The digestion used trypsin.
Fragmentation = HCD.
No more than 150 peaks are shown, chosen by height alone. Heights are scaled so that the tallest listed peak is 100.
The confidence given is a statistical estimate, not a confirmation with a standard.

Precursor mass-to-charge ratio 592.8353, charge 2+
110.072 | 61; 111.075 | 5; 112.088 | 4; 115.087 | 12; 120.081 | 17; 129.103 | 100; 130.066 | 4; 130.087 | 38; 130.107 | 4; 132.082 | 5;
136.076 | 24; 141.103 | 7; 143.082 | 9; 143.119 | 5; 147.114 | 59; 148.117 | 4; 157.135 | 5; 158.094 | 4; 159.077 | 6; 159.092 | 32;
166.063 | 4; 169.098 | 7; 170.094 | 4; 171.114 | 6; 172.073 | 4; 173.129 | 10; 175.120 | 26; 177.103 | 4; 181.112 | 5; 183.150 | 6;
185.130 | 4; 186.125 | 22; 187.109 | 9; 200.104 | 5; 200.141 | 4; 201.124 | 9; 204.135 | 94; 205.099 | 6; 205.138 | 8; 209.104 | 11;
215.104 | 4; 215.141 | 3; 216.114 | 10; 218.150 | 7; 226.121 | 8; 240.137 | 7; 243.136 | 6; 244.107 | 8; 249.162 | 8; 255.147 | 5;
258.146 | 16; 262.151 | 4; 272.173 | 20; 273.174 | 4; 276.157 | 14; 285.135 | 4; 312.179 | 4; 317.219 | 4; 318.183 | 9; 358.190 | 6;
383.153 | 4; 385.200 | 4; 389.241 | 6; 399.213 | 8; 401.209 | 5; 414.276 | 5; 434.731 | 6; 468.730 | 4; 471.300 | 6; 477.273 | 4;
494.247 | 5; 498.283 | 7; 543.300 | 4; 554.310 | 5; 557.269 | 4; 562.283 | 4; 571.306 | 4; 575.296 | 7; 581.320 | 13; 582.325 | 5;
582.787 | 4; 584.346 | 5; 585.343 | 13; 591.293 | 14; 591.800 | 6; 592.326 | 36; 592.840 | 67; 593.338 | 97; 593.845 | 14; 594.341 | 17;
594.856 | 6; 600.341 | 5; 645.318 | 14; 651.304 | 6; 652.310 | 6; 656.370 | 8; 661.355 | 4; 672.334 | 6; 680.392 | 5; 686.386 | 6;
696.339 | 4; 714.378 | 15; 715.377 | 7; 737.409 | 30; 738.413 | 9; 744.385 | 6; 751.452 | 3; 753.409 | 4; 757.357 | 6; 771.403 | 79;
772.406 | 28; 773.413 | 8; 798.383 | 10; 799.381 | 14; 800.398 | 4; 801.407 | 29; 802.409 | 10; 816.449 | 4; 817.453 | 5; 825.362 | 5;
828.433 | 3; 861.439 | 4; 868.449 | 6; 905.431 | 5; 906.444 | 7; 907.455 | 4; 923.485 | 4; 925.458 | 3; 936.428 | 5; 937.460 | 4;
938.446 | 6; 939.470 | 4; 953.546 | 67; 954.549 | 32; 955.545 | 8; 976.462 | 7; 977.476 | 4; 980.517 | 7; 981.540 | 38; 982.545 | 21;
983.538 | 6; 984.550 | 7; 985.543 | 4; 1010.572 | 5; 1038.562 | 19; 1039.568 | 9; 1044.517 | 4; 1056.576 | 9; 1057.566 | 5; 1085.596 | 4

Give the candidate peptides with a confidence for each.
VTIRDEGPIGK - 0.99

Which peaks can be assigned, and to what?
  112.088 imm. R-NH3
  129.103 y1-H2O
  130.087 y1-NH3
  130.107 y1-H2O 13C
  147.114 y1
  148.117 y1 13C
  173.129 a2
  186.125 y2-H2O
  187.109 y2-NH3
  201.124 b2
  204.135 y2
  205.138 y2 13C
  317.219 y3
  358.190 y7^2
  414.276 y4
  434.731 b8^2
  471.300 y5
  543.300 y10^2
  585.343 b5
  592.840 p^2
  593.338 p^2 13C
  600.341 y6
  686.386 a6
  714.378 b6
  715.377 b6 13C
  771.403 b7
  772.406 b7 13C
  773.413 b7 13C2
  868.449 b8
  953.546 a9
  954.549 a9 13C
  955.545 a9 13C2
  981.540 b9
  982.545 b9 13C
  984.550 y9
  1010.572 a10
  1038.562 b10
  1039.568 b10 13C
  1085.596 y10